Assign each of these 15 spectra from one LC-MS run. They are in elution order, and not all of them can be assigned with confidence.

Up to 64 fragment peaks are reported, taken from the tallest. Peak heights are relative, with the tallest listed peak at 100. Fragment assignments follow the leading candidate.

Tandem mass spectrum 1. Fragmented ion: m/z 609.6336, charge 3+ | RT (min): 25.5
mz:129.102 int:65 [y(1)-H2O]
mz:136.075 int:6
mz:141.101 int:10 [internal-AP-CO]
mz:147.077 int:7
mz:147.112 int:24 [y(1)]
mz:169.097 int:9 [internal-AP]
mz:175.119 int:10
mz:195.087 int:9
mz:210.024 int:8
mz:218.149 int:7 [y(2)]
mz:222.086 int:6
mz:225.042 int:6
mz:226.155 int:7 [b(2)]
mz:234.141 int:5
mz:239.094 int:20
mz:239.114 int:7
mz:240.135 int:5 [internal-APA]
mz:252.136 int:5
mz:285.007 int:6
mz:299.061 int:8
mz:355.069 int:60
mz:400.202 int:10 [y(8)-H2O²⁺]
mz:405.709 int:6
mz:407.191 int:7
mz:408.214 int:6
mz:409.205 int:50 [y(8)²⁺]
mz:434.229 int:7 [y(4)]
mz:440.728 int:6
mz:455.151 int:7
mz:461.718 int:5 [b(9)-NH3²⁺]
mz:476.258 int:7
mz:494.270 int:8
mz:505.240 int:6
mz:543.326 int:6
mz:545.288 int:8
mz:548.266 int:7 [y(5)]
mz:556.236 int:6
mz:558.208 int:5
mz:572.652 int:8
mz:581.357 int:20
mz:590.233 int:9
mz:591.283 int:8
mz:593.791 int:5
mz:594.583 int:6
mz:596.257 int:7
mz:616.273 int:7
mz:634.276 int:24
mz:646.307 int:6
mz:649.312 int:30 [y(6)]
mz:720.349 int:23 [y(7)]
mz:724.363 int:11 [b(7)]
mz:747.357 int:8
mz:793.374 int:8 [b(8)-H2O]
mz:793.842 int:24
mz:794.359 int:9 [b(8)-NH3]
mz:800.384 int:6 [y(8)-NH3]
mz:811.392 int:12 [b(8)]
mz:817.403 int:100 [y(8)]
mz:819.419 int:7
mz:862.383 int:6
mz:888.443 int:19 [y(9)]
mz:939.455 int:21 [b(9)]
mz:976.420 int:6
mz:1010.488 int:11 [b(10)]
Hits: {"KPPTAN[+0.9840]NSQAPATNSEAK": 0.55, "KPPTANN[+0.9840]SQAPATNSEAK": 0.40}
From protein: Serine/threonine-protein kinase tousled-like 1 (Tlk1, Q8C0V0) | Precursor neutral mass: 1825.879 Da

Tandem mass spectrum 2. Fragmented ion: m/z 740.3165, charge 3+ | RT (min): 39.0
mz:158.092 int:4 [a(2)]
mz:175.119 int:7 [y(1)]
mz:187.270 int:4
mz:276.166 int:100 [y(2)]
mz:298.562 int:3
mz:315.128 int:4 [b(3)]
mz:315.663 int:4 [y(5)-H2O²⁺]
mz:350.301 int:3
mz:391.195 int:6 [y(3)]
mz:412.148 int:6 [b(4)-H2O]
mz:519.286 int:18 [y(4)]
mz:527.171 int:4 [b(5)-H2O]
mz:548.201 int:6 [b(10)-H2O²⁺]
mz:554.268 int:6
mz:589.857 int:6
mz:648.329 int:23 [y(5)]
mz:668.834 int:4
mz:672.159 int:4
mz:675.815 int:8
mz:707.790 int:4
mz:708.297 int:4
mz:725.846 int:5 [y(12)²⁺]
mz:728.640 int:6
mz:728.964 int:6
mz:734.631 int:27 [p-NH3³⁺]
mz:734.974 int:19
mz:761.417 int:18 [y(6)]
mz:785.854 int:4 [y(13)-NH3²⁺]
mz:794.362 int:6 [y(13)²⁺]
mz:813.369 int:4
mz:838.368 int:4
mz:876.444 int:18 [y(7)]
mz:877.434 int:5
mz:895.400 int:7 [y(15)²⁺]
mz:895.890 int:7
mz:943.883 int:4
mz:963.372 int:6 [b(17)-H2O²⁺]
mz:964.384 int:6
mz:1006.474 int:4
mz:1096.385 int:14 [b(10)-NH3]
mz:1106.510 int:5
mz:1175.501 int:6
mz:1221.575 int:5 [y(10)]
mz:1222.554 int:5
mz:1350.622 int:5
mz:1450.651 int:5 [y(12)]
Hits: {"QGEDN[+0.9840]SHTQDTEDLEKDTR": 0.85, "QGEDNSHTQ[+0.9840]DTEDLEKDTR": 0.05}
Intensity explained: 69% | From protein: Protein LYRIC (Mtdh, Q80WJ7) | Precursor neutral mass: 2217.928 Da

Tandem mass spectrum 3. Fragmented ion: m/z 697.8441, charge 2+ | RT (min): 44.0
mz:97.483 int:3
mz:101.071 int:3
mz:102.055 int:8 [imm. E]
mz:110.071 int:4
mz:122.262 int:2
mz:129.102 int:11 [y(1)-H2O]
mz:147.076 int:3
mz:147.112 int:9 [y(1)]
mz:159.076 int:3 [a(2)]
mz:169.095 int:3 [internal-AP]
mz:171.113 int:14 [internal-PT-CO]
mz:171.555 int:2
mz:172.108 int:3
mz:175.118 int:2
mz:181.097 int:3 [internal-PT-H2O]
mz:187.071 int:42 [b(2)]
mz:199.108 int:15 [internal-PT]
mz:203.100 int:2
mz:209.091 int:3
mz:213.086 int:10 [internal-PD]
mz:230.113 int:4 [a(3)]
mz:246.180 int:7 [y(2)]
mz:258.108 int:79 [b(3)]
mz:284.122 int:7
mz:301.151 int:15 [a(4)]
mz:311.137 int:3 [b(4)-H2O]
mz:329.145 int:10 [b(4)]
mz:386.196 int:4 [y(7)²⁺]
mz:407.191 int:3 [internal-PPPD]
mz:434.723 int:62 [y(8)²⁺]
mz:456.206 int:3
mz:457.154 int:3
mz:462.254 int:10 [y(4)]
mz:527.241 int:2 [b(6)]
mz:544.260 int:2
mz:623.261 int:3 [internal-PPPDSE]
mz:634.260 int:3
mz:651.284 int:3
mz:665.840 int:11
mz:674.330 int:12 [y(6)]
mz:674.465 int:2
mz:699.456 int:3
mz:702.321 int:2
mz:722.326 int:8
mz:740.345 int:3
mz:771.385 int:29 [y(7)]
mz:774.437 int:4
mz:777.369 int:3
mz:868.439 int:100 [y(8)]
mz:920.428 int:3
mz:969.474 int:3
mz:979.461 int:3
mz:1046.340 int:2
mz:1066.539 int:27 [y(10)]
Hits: {"GEAAPTPPPDSEVK": 0.99}
Intensity explained: 84% | From protein: ATP-dependent RNA helicase DDX18 (Ddx18, Q8K363) | Precursor neutral mass: 1393.674 Da

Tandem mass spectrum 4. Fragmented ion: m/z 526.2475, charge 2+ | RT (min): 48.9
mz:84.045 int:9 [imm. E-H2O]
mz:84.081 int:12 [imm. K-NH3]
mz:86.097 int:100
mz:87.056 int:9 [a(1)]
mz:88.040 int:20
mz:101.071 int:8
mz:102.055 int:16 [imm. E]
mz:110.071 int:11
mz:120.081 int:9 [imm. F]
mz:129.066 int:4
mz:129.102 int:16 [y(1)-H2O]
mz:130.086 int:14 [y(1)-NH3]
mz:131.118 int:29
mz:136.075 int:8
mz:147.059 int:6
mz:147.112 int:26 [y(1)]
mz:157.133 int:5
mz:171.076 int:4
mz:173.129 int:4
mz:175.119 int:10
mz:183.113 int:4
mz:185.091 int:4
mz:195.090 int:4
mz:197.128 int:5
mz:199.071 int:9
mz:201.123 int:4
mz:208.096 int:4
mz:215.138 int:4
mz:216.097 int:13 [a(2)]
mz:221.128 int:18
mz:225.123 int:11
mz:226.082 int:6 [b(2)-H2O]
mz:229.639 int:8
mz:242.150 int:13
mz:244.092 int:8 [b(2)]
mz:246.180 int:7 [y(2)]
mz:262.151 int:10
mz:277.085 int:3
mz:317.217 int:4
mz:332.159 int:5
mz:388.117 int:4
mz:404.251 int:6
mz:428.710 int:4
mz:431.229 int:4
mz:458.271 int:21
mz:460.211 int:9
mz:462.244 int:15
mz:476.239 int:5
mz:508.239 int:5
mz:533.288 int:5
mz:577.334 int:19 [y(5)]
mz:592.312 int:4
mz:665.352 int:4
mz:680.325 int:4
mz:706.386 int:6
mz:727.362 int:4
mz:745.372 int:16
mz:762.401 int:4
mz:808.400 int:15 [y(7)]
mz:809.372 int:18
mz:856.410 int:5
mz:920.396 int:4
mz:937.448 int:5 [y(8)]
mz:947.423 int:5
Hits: {"NEGC[+71.0371]PSFVK": 0.75}
Precursor neutral mass: 1050.480 Da

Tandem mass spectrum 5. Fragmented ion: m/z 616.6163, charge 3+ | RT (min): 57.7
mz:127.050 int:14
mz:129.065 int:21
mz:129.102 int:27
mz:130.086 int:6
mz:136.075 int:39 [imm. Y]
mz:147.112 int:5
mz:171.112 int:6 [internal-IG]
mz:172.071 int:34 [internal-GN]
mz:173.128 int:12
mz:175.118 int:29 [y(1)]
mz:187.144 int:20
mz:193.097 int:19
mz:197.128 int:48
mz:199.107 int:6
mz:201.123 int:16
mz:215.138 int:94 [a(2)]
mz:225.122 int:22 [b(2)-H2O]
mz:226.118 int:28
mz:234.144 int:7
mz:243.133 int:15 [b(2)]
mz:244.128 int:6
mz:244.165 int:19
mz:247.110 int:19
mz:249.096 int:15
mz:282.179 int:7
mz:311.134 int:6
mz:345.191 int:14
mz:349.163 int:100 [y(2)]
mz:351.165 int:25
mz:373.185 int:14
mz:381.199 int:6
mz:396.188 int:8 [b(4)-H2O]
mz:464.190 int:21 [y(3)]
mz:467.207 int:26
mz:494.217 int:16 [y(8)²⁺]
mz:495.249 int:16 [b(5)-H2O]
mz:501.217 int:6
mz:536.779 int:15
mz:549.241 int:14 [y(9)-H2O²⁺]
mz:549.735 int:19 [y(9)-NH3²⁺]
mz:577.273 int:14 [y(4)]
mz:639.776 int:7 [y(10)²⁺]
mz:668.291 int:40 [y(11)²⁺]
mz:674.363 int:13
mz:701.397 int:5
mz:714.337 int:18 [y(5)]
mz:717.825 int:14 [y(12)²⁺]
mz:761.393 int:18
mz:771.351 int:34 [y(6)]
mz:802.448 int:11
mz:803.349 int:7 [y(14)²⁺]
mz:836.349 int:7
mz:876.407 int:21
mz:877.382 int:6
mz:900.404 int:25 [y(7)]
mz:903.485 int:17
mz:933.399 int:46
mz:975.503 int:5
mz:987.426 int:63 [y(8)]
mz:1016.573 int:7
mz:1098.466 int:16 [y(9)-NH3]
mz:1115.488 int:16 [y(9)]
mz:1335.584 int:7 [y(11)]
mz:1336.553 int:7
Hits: {"EIGNVGYQSEGHLDC[+71.0371]R": 0.75}
Precursor neutral mass: 1846.827 Da

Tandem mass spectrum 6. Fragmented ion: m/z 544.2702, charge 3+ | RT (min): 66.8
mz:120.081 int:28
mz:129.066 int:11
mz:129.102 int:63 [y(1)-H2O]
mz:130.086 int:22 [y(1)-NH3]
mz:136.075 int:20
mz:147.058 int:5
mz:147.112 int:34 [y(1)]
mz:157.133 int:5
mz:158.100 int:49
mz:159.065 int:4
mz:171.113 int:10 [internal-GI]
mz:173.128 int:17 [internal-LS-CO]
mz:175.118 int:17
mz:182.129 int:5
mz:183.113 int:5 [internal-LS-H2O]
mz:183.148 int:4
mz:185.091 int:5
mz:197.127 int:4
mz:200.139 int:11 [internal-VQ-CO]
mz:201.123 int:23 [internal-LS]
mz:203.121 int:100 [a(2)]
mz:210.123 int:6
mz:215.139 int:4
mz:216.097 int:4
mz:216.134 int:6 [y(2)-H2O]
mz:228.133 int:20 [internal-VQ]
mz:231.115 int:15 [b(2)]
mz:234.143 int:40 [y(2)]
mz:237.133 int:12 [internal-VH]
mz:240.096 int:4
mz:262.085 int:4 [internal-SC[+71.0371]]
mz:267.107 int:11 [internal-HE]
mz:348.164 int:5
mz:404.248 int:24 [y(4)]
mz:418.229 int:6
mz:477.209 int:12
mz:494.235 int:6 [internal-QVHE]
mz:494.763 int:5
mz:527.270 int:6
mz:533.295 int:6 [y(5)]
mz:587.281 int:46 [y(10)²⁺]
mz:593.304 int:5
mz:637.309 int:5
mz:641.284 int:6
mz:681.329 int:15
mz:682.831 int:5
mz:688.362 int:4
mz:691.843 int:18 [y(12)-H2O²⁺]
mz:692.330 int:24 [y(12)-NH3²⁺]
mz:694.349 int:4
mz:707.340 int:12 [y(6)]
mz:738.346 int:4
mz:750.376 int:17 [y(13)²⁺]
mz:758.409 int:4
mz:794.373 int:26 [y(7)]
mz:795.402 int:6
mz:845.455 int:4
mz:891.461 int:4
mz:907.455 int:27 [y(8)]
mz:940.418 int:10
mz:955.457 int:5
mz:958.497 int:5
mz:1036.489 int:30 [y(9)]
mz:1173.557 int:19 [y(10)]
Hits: {"MVQVHELSC[+71.0371]EGISK": 0.90}
Intensity explained: 69% | From protein: Protein transport protein Sec23B (Sec23b, Q9D662) | Precursor neutral mass: 1629.789 Da

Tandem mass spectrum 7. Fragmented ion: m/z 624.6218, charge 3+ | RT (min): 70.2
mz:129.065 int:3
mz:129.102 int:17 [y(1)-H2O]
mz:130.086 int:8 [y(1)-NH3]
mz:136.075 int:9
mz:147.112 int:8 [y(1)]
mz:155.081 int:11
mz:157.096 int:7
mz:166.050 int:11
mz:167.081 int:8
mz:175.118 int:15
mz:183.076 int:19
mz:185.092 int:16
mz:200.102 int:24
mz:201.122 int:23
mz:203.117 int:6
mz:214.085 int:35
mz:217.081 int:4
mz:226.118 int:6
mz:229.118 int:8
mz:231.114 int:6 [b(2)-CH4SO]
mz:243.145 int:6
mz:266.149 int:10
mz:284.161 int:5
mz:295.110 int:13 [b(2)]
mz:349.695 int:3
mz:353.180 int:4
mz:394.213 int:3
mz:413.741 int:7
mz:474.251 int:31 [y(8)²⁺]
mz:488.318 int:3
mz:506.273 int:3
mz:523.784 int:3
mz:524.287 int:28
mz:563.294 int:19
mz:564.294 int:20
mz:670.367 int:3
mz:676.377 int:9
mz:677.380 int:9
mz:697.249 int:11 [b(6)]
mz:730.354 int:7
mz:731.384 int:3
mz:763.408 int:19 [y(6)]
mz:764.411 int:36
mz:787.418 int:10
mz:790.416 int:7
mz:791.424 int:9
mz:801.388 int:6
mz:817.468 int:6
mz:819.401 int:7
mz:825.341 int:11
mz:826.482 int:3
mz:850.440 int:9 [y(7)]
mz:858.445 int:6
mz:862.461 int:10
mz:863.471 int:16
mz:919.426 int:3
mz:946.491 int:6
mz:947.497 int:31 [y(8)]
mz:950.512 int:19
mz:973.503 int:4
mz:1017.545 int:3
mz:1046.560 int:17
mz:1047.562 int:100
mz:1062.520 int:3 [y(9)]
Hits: {"FM[+15.9949]ADTDLDPSC[+57.0215]TLNKK": 0.40}
Precursor neutral mass: 1870.844 Da

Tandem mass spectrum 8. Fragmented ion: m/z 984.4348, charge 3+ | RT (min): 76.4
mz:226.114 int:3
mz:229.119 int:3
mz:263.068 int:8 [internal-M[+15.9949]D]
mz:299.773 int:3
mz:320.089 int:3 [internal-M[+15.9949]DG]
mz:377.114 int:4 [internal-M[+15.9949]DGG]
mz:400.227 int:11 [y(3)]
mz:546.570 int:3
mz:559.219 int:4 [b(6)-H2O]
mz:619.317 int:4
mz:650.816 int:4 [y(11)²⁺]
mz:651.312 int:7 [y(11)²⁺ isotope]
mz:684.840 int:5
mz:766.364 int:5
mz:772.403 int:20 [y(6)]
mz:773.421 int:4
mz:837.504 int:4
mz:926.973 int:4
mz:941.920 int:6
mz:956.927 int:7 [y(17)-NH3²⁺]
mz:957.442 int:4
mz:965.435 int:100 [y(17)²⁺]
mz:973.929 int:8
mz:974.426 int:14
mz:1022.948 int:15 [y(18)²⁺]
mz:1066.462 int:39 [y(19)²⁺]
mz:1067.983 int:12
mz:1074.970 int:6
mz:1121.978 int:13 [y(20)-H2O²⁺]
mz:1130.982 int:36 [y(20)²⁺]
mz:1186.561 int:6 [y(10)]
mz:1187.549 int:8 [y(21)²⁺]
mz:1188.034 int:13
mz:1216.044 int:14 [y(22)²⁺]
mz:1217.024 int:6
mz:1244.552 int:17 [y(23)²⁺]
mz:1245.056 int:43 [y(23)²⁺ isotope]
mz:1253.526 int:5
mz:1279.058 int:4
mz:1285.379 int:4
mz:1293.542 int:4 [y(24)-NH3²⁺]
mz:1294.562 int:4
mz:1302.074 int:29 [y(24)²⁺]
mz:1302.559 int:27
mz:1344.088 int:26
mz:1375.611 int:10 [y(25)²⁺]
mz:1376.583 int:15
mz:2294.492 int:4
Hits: {"TVM[+15.9949]DGGLESDGPNMTENGLEDESRPQR with an M+1 precursor": 0.99}
Intensity explained: 67% | From protein: FMR1 autosomal homolog 2 (Fxr2, A0A991EKZ2) | Precursor neutral mass: 2950.283 Da (M+1 peak)

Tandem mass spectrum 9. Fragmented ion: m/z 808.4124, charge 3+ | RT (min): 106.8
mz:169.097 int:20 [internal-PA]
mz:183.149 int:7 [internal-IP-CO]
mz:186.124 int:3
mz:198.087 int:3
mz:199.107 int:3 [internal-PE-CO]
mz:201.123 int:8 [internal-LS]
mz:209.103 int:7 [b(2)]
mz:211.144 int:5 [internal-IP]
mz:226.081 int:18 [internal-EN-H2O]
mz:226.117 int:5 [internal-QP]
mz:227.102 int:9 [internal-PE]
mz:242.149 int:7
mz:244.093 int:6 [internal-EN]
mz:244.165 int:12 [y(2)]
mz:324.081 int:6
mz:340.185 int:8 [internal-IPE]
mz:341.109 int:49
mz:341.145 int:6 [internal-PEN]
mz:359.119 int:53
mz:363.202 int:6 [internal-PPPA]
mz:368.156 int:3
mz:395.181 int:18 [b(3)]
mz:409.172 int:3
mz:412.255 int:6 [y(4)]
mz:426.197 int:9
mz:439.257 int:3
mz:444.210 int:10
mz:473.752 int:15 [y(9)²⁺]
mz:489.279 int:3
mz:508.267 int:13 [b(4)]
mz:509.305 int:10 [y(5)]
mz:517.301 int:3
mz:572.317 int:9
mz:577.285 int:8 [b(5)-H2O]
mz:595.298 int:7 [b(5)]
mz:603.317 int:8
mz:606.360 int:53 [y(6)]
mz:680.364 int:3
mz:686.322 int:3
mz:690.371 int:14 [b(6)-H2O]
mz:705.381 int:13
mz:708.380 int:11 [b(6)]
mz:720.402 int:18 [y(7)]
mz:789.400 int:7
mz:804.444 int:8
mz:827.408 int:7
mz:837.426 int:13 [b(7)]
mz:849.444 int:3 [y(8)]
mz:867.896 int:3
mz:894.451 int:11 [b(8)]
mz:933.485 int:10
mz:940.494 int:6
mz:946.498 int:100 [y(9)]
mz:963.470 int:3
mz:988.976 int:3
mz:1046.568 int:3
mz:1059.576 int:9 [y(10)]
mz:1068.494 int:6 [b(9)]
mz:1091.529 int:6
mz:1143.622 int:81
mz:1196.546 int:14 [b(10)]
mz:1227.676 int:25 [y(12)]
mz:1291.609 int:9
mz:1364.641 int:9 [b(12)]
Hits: {"AHWLSIEGC[+71.0371]QPAIPENPPPAPK": 0.90}
Intensity explained: 59% | From protein: Transcription initiation factor TFIID subunit 6 (Taf6, Q62311) | Precursor neutral mass: 2422.215 Da

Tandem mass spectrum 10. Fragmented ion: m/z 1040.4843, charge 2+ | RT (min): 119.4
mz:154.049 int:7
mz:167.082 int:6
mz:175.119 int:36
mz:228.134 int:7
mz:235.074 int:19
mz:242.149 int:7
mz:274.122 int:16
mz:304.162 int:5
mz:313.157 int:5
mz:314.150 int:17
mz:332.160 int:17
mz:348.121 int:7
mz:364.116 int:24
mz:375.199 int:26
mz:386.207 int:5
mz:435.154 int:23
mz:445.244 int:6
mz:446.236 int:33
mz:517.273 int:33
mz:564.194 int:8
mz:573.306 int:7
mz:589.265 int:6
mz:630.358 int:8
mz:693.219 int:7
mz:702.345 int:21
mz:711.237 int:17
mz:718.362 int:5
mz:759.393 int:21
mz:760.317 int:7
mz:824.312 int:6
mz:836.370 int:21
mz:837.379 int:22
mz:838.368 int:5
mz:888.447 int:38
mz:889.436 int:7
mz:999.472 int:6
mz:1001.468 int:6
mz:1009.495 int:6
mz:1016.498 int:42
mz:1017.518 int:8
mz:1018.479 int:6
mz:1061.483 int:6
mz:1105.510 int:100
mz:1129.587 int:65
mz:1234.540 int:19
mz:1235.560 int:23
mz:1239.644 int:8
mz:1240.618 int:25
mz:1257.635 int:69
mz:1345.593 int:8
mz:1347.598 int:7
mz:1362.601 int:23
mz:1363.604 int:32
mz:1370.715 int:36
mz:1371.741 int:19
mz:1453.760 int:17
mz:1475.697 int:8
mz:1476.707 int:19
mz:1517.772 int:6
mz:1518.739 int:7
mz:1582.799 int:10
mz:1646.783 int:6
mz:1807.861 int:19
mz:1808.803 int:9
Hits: no reliable match
Precursor neutral mass: 2078.954 Da

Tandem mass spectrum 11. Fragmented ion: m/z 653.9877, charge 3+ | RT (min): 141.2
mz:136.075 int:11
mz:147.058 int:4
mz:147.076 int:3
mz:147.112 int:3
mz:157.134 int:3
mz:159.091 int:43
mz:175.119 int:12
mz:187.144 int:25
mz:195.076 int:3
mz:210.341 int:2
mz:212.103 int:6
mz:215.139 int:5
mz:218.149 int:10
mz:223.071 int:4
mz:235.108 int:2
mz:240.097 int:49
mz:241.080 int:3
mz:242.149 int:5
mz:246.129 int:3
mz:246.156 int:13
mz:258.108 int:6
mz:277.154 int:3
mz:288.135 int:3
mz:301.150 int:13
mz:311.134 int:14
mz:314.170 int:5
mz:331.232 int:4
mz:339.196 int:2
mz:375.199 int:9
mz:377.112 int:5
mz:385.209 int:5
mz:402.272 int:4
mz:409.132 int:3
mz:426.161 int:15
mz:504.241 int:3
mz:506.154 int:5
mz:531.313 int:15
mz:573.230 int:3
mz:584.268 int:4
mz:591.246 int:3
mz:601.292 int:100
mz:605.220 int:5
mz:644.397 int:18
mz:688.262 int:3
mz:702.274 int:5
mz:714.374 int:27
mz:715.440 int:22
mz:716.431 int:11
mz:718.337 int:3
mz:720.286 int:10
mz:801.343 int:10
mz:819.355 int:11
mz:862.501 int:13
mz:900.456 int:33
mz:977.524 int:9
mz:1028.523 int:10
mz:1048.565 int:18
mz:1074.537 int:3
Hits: no confident match
Precursor neutral mass: 1958.941 Da

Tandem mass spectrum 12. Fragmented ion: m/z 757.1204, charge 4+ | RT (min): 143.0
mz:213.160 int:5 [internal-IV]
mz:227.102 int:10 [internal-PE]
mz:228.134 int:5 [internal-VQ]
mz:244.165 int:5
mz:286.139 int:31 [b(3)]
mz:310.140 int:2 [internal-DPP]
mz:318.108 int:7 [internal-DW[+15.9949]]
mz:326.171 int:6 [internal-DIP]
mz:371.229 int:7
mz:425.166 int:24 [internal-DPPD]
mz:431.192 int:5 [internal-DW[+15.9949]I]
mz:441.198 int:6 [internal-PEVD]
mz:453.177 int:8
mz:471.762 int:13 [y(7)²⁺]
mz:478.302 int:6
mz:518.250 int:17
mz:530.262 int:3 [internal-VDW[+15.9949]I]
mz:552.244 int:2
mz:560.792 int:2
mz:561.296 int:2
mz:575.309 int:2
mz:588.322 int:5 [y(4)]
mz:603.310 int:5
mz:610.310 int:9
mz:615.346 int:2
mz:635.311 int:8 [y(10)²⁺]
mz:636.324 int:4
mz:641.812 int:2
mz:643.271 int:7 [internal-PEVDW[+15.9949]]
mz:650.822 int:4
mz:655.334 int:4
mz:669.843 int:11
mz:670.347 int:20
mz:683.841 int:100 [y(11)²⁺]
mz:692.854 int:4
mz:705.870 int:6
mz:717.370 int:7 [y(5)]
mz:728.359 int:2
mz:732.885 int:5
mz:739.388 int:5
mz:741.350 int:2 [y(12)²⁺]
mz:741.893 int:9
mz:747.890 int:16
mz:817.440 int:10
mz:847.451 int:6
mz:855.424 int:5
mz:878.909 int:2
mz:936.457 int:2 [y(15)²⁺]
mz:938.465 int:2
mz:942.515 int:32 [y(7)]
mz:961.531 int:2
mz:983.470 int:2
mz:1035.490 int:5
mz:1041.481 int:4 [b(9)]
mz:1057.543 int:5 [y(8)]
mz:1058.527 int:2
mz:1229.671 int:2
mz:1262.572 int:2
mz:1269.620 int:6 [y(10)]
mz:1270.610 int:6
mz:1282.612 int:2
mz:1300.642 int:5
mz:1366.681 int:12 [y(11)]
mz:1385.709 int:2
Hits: {"GLDIPEVDW[+15.9949]IVQYDPPDDPKEYIHR": 0.35}
Precursor neutral mass: 3024.452 Da

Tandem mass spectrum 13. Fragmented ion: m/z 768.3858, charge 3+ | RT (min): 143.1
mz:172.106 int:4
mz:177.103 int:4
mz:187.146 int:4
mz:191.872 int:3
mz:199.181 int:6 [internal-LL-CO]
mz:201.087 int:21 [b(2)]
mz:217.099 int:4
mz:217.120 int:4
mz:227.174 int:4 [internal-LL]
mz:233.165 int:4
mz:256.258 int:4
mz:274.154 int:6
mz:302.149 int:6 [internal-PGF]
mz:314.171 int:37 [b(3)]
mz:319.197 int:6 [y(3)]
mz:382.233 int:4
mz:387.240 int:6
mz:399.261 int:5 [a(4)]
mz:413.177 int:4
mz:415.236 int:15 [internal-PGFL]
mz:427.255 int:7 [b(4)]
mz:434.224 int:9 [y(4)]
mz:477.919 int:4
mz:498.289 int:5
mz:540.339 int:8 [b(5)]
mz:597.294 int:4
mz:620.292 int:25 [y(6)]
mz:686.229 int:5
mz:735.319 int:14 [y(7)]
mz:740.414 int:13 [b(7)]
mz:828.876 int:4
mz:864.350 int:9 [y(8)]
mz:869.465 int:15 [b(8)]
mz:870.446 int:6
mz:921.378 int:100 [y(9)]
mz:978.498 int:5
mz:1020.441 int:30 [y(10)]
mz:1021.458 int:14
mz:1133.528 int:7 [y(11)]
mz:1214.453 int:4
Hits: {"AELLLAEEPGFLVGEDGEDTAK": 0.90}
Intensity explained: 77% | From protein: WD repeat-containing protein 46 (Wdr46, Q9Z0H1) | Precursor neutral mass: 2302.136 Da

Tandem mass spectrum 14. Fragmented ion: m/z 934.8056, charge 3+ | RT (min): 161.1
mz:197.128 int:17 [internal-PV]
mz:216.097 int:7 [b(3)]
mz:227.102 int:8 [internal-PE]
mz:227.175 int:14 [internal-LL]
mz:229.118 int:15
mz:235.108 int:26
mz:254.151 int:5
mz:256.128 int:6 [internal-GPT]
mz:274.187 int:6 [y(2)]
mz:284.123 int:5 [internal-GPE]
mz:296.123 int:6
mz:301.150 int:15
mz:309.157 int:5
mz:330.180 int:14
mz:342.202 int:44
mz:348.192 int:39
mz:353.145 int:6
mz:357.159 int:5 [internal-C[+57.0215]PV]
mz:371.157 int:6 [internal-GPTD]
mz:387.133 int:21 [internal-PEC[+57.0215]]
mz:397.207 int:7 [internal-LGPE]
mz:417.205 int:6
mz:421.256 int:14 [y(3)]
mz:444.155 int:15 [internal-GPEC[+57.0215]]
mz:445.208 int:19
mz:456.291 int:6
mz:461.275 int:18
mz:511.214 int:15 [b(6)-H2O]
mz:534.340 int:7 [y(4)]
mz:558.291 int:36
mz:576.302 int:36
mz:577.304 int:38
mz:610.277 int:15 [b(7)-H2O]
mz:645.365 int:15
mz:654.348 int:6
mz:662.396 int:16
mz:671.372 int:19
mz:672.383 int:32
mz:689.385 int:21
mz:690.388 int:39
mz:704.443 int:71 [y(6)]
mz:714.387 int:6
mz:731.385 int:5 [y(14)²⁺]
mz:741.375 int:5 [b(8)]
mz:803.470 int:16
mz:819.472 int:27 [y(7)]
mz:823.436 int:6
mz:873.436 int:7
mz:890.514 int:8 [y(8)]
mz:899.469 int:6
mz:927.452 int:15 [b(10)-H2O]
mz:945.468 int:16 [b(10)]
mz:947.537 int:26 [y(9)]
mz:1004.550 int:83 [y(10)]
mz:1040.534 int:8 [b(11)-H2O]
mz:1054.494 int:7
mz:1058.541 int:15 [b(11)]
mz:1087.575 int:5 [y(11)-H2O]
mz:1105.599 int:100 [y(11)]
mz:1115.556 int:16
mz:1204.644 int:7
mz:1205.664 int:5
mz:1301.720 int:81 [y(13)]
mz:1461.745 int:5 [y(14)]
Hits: {"SAGPTDVLGFLGPEC[+57.0215]PVTGGADGLLFVR": 0.99}
Intensity explained: 53% | From protein: Epithelial splicing regulatory protein 2 (Esrp2, Q8K0G8) | Precursor neutral mass: 2801.395 Da

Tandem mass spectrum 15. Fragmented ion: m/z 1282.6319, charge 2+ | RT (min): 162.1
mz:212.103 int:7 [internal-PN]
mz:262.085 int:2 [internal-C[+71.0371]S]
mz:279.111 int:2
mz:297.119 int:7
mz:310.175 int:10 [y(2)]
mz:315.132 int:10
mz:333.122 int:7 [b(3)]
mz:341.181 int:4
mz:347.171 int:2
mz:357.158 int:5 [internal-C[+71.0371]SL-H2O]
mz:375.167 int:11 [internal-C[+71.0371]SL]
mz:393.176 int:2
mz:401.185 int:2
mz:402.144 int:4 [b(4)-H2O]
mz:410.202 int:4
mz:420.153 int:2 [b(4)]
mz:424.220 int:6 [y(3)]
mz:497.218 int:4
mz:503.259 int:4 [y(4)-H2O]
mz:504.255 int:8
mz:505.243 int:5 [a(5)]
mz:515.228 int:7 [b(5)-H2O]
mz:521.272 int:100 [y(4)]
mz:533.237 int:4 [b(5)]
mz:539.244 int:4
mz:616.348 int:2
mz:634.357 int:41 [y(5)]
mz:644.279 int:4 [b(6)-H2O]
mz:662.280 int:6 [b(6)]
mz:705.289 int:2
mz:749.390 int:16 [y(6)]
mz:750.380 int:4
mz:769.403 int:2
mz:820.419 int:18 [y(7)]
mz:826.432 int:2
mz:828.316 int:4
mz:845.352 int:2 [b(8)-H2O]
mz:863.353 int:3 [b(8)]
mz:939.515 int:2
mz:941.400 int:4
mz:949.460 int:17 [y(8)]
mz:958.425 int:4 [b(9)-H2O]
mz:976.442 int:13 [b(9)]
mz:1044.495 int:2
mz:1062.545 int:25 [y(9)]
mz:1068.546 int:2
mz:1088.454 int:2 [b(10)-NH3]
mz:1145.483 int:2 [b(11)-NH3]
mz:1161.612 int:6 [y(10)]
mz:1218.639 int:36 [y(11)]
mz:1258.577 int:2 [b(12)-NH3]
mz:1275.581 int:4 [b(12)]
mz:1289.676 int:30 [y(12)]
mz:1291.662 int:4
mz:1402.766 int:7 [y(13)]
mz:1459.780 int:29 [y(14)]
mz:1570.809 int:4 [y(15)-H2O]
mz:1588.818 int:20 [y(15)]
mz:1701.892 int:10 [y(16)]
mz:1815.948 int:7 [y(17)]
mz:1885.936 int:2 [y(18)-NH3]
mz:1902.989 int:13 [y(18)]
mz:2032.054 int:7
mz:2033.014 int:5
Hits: {"SAC[+71.0371]SLESNLEGLAGVLEADLPNYK": 0.65}
Precursor neutral mass: 2563.249 Da

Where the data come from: Sample origin: Mus musculus. Recorded for this sample: strain: Pkd1 flox/flox; Pax8rtTA; TetOCre; material: primary kidney cell culture; extract: anti-Anks3 immunoprecipitate, 75 kDa gel band. The digest was prepared with trypsin. Instrument of acquisition: Q Exactive Plus.